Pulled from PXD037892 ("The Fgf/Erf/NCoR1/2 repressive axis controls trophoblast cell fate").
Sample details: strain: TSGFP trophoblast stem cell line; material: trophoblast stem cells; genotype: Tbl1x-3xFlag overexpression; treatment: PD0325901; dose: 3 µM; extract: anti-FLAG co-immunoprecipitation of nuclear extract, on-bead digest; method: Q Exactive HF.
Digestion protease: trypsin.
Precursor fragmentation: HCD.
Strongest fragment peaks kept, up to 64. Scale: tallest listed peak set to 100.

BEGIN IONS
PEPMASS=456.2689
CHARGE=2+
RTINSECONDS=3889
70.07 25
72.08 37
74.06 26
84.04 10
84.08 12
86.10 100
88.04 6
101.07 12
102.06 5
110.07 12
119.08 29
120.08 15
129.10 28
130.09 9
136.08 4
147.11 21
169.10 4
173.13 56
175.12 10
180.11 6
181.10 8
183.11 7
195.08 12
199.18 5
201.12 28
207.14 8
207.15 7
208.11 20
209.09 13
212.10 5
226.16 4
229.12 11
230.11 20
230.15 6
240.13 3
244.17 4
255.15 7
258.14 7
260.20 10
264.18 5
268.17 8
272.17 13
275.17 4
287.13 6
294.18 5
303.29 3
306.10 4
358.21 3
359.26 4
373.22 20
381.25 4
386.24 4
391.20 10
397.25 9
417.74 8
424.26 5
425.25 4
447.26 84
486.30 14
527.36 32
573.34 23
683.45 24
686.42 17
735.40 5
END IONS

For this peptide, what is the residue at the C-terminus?
R, that is, arginine.

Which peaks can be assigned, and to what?
70.07: immonium P; 74.06: immonium T; 84.04: immonium Q-NH3; 86.10: immonium L/I; 101.07: a1; 175.12: y1; 208.11: b2-H2O; 209.09: b2-NH3; 255.15: y2-NH3; 272.17: y2; 373.22: y3; 447.26: parent-H2O(2+); 486.30: y4; 573.34: y5; 686.42: y6

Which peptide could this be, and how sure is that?
QPLSLTPR (99%)

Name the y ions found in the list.
y1, y2, y3, y4, y5 and y6.